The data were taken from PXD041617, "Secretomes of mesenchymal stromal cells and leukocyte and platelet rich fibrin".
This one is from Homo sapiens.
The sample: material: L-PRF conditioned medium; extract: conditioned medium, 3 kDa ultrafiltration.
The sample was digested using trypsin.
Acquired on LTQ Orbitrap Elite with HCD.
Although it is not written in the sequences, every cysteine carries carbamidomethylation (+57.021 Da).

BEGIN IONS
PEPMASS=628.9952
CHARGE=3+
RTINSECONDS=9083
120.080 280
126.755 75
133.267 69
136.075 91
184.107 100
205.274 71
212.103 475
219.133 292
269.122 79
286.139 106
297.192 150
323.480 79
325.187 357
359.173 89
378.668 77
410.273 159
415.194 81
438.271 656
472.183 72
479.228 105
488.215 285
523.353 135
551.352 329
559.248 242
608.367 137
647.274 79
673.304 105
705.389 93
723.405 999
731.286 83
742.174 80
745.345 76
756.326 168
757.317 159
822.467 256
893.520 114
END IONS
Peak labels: 219.13: y2+ +TV, 212.10: b3+ +PGG, 325.19: b4+ +L, 438.27: b5+ +L, 551.35: b6+ +L, 608.37: b7+ +G, 723.41: b8+ +D, 822.47: b9+ +V, 893.52: b10+ +A, 705.39: b8-H2O+, 184.11: a3+, 297.19: a4+, 410.27: a5+, 286.14: internal LGD, 359.17: internal PNF, 488.22: internal PNFE, 559.25: internal PNFEA, 120.08: imm. F
Candidate sequences:
#1 PGGLLLGDVAPNFEANTTV | 0.99
Mods: none | Elemental formula: C84H133N21O28 | Calculated mass: 1883.9629 Da | Intensity explained: 75% | Bond coverage: 9 of 18 | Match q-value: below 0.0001 | Protein: Peroxiredoxin-6 (PRDX6, P30041) | Specificity: one end was not made by the enzyme